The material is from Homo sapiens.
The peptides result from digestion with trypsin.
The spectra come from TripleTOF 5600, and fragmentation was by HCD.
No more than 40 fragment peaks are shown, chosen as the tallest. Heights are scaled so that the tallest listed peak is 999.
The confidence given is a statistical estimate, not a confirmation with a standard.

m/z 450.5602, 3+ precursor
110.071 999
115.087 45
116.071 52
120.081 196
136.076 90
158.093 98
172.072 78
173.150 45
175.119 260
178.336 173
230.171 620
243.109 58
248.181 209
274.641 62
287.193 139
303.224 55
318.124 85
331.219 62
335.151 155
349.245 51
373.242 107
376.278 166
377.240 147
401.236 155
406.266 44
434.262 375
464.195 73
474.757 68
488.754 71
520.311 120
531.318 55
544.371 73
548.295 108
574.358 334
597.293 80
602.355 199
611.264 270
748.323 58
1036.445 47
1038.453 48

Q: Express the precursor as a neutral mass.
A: 1348.659 Da, from (m/z − 1.00728) × 3.

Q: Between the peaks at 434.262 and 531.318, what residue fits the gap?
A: The separation is 97.056, consistent with proline (P) at residue mass 97.053.

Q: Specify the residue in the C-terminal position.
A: R, arginine.

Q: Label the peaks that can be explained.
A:
175.119	y1 +R
335.151	y2 +C(+57.02)
464.195	y3 +E
611.264	y4 +F
748.323	y5 +H
377.240	b1 +(+229.16)-F
434.262	b2 +G
531.318	b3 +P
602.355	b4 +A
158.093	y1-17
318.124	y2-17
349.245	a1
406.266	a2
574.358	a4
110.071	imm(H)
120.081	imm(F)
230.171	tag ion

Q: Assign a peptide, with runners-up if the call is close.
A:
1) (+229.16)-FGPAHFEC(+57.02)R (confidence 99%)

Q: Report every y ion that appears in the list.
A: y1, y2, y3, y4 and y5.

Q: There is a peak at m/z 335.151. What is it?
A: m/z 335.151 is labelled y2, which refers to the last 2 residues (CR), charge 1+.